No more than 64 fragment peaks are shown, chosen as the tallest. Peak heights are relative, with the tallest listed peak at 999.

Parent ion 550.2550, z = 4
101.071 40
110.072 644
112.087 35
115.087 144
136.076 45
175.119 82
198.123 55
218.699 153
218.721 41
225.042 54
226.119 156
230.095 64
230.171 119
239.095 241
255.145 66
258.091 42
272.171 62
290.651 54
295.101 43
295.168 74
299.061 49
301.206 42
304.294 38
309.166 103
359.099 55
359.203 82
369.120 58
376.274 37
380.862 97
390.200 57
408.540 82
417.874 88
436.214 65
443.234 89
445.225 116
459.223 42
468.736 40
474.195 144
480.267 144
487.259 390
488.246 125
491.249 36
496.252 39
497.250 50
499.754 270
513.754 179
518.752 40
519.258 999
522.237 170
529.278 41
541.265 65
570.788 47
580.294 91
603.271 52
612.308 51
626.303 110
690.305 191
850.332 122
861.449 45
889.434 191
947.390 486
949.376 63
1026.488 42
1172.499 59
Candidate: [TMT6plex]-SYHGSQHPQPC[Carbamidomethyl]SDESPR
Reliability: secure
Elemental formula: C88[13C]4H137N28[15N]O32S; Monoisotopic mass: 2196.9810 Da; Bonds covered: 12 of 16; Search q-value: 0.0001; Neutral mass: 2196.991 Da
Peak assignments:
101.071 40 Q immonium
110.072 644 H immonium
112.087 35 R-NH3 immonium
115.087 144 ?
136.076 45 Y immonium
175.119 82 y1
198.123 55 internal-PQ-CO
218.699 153 ?
218.721 41 ?
225.042 54 ?
226.119 156 internal-PQ
230.095 64 internal-PC[Carbamidomethyl]-CO
230.171 119 tag ion
239.095 241 ?
255.145 66 y2-NH3
258.091 42 internal-PC[Carbamidomethyl]
272.171 62 y2
290.651 54 ?
295.101 43 ?
295.168 74 ?
299.061 49 ?
301.206 42 ?
304.294 38 ?
309.166 103 b3++
359.099 55 ?
359.203 82 y3
369.120 58 ?
376.274 37 ?
380.862 97 ?
390.200 57 ?
408.540 82 ?
417.874 88 b9+++
436.214 65 b6-H2O++
443.234 89 ?
445.225 116 b6++
459.223 42 ?
468.736 40 ?
474.195 144 y8++
480.267 144 b2
487.259 390 ?
488.246 125 y4
491.249 36 ?
496.252 39 ?
497.250 50 ?
499.754 270 ?
513.754 179 b7++
518.752 40 ?
519.258 999 ?
522.237 170 ?
529.278 41 ?
541.265 65 ?
570.788 47 ?
580.294 91 ?
603.271 52 y5
612.308 51 ?
626.303 110 b9++
690.305 191 y6
850.332 122 y7
861.449 45 ?
889.434 191 b6
947.390 486 y8
949.376 63 ?
1026.488 42 b7
1172.499 59 y10

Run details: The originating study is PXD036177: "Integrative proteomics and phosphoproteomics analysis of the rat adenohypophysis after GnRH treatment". Sample organism: Rattus norvegicus. Sample details: material: adenohypophysis; multiplexed conditions: negative control and GnRH (gonadorelin) treated. Digestion enzyme: trypsin. Fragmentation: HCD; instrument: Q Exactive HF.